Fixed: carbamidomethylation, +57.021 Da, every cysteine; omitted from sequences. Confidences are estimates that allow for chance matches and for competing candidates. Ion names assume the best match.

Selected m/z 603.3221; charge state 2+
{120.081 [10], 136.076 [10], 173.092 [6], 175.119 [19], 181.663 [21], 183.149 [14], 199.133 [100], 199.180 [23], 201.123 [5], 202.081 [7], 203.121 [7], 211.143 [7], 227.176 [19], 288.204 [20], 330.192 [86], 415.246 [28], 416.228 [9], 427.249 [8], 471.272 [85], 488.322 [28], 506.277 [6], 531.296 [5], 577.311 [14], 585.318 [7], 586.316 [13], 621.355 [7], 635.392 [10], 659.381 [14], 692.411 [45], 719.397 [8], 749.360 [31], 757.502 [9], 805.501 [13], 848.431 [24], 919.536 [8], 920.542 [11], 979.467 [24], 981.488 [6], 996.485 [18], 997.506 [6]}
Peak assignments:
y7: 749.360
y8: 848.431
y9: 979.467
a2: 199.180
y1: 175.119
b2: 227.176
y5: 577.311
imm(F): 120.081
y4: 506.277
First choice: LLMVGDAFSPR
ID confidence: 0.99
Lower-ranked matches: none
Modified residues: none; Formula: C54H88N14O15S; Calculated monoisotopic mass: 1204.6274 Da; Error: +1.8 ppm; Backbone bonds with an ion: 6 of 10; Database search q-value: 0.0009

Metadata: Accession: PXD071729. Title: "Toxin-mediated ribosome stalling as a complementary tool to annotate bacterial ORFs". This one is from Mycobacterium tuberculosis H37Rv. enzyme=trypsin. The instrument used was Orbitrap Eclipse.